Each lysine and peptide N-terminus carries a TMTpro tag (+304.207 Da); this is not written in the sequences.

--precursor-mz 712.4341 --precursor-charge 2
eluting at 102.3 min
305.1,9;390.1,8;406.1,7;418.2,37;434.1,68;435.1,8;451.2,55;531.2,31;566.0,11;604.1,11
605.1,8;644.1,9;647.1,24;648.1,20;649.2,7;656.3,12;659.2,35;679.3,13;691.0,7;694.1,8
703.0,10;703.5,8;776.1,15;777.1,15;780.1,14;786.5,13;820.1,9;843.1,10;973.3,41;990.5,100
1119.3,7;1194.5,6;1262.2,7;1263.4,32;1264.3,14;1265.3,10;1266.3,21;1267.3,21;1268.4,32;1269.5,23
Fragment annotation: 990.5 y6, 434.1 b1, 451.2 y1, 531.2 b2, 679.3 y3, 644.1 b3, 703.5 parent-H2O++, 435.1 b1 isotope, 406.1 a1
ID: EPLTLDK
Posterior probability: 99%
PTMs: only the fixed ones; Molecular formula: C52[13C]14H112N10[15N]4O19; Monoisotopic mass: 1422.8579 Da; Precursor error: -3.0 ppm; Share of listed intensity explained: 38%; Cleavages seen: 5 of 6; Residues whose order the peaks leave open: L5-D6

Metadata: Biological source: Bacillus phage SPO1. Experimental condition: material: phage-infected cell lysate; extract: soluble protein after heat treatment (PISA); multiplexed conditions: buffer control, 3′3′-cGAMP 200 µM, 3′3′-cGG 200 µM; heat gradient 48–58 °C. Protease: trypsin. Note that the data were acquired on Orbitrap Eclipse with CID fragmentation. The fragment scans are low resolution (about ±0.5 m/z).